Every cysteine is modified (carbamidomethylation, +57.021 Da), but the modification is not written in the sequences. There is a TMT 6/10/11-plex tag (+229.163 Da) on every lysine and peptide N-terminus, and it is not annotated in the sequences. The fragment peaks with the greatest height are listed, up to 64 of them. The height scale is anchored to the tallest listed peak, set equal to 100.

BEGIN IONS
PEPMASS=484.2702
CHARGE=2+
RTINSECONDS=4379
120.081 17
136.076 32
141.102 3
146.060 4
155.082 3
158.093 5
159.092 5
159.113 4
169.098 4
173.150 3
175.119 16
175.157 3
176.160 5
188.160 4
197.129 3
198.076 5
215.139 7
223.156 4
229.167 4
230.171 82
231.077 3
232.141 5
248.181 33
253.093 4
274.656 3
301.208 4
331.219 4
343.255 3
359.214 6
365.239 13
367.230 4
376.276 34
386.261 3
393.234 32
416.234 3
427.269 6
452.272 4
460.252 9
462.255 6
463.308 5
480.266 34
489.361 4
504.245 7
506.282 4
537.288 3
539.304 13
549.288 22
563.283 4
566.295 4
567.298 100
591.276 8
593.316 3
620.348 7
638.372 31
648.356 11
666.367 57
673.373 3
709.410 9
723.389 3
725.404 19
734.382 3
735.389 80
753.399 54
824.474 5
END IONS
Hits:
  YSSVSVP | 90%
Theoretical neutral mass: 966.5225 Da
Precursor error: +3.5 ppm
Bond coverage: 5 of 6
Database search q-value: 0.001
Measured neutral mass: 966.526 Da
Stretches of unproven order: V6-P7
Ions assigned: 567.298 b3; 230.171 whole tag; 735.389 b5-18; 666.367 b4; 753.399 b5; 480.266 b2; 393.234 b1; 136.076 imm(Y); 638.372 a4; 549.288 b3-18; 725.404 a5; 539.304 a3; 365.239 a1; 648.356 b4-18; 215.139 y2; 462.255 b2-18; 452.272 a2; 197.129 y2-18

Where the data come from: The sample was obtained from Mus musculus. Triton X-100 insoluble spinal cord fraction, EasyPep trypsin/Lys-C digestion, TMT labelling, pooled, high-pH reversed-phase fractionation into 8 fractions, 135 min nanoLC gradient, Orbitrap Fusion Lumos, MS2 at 50k resolution. Recorded for this sample: material: spinal cord, Triton X-100 insoluble fraction; extract: 0.5% Triton X-100 insoluble fraction. The protein sample was treated with trypsin for digestion. The mass spectrometer used for acquisition was Orbitrap Fusion Lumos.